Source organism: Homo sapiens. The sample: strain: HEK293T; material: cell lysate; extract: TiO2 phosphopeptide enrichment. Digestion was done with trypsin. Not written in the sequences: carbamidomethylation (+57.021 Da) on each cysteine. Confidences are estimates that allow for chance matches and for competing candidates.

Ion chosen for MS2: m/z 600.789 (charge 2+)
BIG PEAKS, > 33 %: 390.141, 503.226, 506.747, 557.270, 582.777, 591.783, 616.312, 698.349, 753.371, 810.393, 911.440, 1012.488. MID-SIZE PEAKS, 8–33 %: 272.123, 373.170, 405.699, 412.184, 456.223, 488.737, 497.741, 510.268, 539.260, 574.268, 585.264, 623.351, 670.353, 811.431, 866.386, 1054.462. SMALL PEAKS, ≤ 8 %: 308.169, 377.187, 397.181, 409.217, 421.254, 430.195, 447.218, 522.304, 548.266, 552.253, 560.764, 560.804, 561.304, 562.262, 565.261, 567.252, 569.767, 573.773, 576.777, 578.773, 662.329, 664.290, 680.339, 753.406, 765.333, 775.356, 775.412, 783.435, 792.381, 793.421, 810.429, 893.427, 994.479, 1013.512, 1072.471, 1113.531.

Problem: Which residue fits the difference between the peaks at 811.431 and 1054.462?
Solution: The match is tyrosine (Y) with phosphorylation: gap 243.031, residue mass 243.030.

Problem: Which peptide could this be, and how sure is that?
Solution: STTTGHLIY[Phospho]K
Probability correct: 99%
Other contenders: -

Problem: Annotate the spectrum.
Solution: 272.123: b3-H2O; 373.170: b4-H2O; 377.187: y5(2+); 390.141: y2; 397.181: y6-NH3(2+); 405.699: y6(2+); 409.217: internal TGHL; 421.254: internal GHLI; 430.195: b5-H2O; 447.218: y7-H2O(2+); 456.223: y7(2+); 497.741: y8-H2O(2+); 503.226: y3; 506.747: y8(2+); 548.266: y9-H2O(2+); 557.270: y9(2+); 567.252: b6-H2O; 585.264: b6; 591.783: prec-H2O(2+); 616.312: y4; 670.353: a7; 680.339: b7-H2O; 698.349: b7; 753.371: y5; 783.435: a8; 793.421: b8-H2O; 810.393: y6; 811.431: b8; 893.427: y7-H2O; 911.440: y7; 994.479: y8-H2O; 1012.488: y8; 1054.462: b9; 1113.531: y9